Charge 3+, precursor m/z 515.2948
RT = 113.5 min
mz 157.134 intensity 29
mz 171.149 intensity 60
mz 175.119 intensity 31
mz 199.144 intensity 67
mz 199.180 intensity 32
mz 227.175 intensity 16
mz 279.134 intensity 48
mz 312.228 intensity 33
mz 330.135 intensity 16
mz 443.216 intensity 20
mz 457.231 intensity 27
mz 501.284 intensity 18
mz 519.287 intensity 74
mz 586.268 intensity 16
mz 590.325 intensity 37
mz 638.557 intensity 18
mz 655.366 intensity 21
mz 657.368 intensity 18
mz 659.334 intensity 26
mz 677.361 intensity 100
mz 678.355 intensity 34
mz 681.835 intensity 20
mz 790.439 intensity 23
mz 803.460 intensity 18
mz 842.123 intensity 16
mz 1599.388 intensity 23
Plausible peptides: {"VVIIDDVISAGTSVR": "99%"}
Chemical formula: C67H118N18O23; Theoretical neutral mass: 1542.8617 Da; Explained intensity: 64%; Backbone bonds with an ion: 8 of 14; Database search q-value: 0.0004; Organism: Cupriavidus metallidurans
Explained peaks: 175.119 is y1 +R | 519.287 is y5 | 590.325 is y6 +A | 677.361 is y7 +S | 790.439 is y8 +I | 199.144 is b2 +VV | 312.228 is b3 +I | 655.366 is b6 +IDD | 171.149 is a2 | 199.180 is int(II-CO) | 227.175 is int(II) | 443.216 is int(IDDV) | 457.231 is int(IIDD)

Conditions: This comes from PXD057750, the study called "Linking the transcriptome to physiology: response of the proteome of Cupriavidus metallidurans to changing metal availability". The analysed material came from Cupriavidus metallidurans CH34. Proteins were cut into peptides with trypsin. MS instrument: Orbitrap Exploris 480 | fragmentation: HCD.